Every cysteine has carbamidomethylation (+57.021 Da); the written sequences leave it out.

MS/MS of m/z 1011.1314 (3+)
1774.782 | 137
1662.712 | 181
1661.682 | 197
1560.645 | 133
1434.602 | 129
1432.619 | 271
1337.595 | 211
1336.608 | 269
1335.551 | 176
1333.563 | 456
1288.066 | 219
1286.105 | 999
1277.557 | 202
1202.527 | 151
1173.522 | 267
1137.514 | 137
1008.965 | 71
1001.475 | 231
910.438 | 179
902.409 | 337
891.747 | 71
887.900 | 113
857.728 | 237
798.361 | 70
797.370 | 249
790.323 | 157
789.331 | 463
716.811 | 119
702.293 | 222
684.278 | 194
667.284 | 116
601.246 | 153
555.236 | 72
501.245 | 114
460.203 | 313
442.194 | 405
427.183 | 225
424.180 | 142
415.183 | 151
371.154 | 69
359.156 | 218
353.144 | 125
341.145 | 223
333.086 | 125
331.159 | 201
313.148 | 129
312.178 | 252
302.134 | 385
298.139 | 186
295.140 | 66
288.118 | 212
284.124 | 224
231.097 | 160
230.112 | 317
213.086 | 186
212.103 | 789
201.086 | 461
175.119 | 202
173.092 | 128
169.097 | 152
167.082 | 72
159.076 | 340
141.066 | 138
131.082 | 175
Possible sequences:
1. ASAETPAEEQELLTQVCGDVLSTCEHR via the M+1 peak, 90%
Modified residues: only the fixed ones | Monoisotopic mass: 3029.3706 Da | Explained intensity: 78% | Cleavages seen: 17 of 26 | Protein: Condensin-2 complex subunit D3 (NCAPD3, P42695) | Location: 808-834 | Observed mass: 3030.372 Da (M+1 peak) | Order taken from the database: A1-S2, P6-E8, E9-Q10, E11-L12, L13-Q15, G18-D19, C24-E25
Peak identities:
  131.082 a2
  141.066 b2-H2O
  159.076 b2
  169.097 PA internal
  173.092 AE-CO internal
  175.119 y1
  201.086 AE internal
  212.103 b3-H2O
  213.086 ET-H2O internal
  230.112 b3
  231.097 ET internal
  284.124 AET-H2O internal
  288.118 SAE internal
  298.139 PAE internal
  302.134 AET internal
  312.178 y2
  331.159 a4
  333.086 CGD internal
  341.145 b4-H2O
  359.156 b4
  427.183 PAEE internal
  442.194 b5-H2O
  460.203 b5
  501.245 y8^2+
  555.236 PAEEQ internal
  601.246 y4
  667.284 y11^2+
  684.278 y5-H2O
  702.293 y5
  716.811 y12^2+
  789.331 y6
  887.900 y15^2+
  902.409 y7
  1001.475 y8
  1008.965 y17^2+
  1137.514 y19^2+
  1173.522 y10
  1277.557 y22-NH3^2+
  1286.105 y22^2+
  1333.563 y11
  1336.608 y23^2+
  1432.619 y12
  1774.782 y15

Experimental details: The biological material was derived from Homo sapiens. Conditions of this sample: strain: primary erythroid progenitor (CFU-E) cells; material: whole cell lysate; clinical group: healthy donor; treatment: unstimulated, growth factor deprived; method: label-free LC-MS/MS, Q Exactive. Proteolysis was carried out with trypsin. Fragmentation mode: HCD.